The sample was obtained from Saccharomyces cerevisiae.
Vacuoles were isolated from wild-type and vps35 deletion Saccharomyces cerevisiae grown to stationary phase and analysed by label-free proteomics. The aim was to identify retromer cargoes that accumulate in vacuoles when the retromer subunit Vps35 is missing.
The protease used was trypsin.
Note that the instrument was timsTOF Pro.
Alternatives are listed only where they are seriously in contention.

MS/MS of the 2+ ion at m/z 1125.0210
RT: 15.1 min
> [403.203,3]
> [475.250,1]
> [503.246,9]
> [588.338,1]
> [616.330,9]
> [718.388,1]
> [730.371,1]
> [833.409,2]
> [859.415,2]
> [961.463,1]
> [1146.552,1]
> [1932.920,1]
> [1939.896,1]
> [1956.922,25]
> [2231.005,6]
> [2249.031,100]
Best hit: YEPLINEEDANQDTITGGNR
Confidence: 99%
PTMs: none
Elemental formula: C93H145N27O38
Calculated monoisotopic mass: 2248.0244 Da
Intensity explained: 96%
Protein: Beige protein homolog 1 (BPH1, P25356)
Position in protein: 1310-1329
Organism: Saccharomyces cerevisiae
Measured neutral mass: 2248.027 Da
Stretches of unproven order: Y1-E2, P3-L4, E8-D9, A10-N11, T14-T16, G17-R20
Fragment annotation:
y4	403.203
a4	475.250
b4	503.246
a5	588.338
b5	616.330
y7	718.388
b6	730.371
y8	833.409
b7	859.415
y9	961.463
y11	1146.552
y18-17	1939.896
y18	1956.922
parent	2249.031